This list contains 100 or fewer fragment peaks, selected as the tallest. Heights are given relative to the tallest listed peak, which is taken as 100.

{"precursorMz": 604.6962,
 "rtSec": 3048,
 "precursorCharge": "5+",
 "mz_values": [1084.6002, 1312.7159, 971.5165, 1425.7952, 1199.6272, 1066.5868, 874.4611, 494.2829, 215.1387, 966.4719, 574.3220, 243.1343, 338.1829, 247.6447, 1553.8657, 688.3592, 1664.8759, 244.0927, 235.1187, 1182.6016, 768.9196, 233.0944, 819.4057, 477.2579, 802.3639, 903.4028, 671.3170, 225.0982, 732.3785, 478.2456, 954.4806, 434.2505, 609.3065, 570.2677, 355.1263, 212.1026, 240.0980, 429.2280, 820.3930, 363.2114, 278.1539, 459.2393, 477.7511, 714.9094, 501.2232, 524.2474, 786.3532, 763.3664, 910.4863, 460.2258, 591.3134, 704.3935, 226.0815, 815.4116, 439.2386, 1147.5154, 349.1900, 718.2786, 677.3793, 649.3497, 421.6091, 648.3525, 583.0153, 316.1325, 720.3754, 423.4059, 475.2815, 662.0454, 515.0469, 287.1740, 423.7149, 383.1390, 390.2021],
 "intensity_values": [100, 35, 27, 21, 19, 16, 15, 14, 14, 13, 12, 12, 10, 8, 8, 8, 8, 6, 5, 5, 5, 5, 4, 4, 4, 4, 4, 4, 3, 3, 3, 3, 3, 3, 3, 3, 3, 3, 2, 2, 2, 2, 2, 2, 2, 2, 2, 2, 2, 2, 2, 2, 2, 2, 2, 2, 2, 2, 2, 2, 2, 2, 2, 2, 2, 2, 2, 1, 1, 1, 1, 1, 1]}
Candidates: {"GMMTTVHSYTNDQQILDLPHKDYRR": "90%"}
Modifications: none
Molecular formula: C129H203N39O41S2
Monoisotopic mass: 3018.4440 Da
Precursor mass error: +0.2 ppm
Explained intensity: 69%
Bond coverage: 9 of 24
From protein: Glyceraldehyde-3-phosphate dehydrogenase (gap, A0AAX6BS42)
Taxon: Priestia megaterium
Stretches of unproven order: G1-Q13, H20-K21, Y23-R25
Fragment ions: {"225.0982": "int(HS)", "233.0944": "int(MT)", "235.1187": "int(PH)", "244.0927": "int(DQ)", "247.6447": "y3++", "338.1829": "int(TVH)", "363.2114": "int(PHK)", "477.2579": "y3-NH3", "477.7511": "y7-NH3++", "494.2829": "y3", "591.3134": "y9-H2O++", "609.3065": "y4", "648.3525": "y10-NH3++", "704.3935": "y11-H2O++", "720.3754": "y5-NH3", "768.9196": "y12-NH3++", "874.4611": "y6", "971.5165": "y7", "1066.5868": "y8-H2O", "1084.6002": "y8", "1182.6016": "y9-NH3", "1199.6272": "y9", "1312.7159": "y10", "1425.7952": "y11", "1553.8657": "y12", "1664.8759": "y13-NH3"}
Another precursor seems to contribute: LEFMNPGSSVK, 2+, precursor 604.80. Ions: b2 243.1343, b3 390.2021, y6 574.3220, y7 688.3592, y8 819.4057, y9 966.4719

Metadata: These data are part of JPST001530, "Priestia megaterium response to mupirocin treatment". Species sampled: Priestia megaterium NBRC 15308 = ATCC 14581. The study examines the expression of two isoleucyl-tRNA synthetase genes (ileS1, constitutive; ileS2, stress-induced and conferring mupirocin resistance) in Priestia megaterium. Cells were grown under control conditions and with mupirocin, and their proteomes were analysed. Sample details: strain: NBRC 15308 (ATCC 14581). The enzyme used for digestion was trypsin. Instrument: Q Exactive.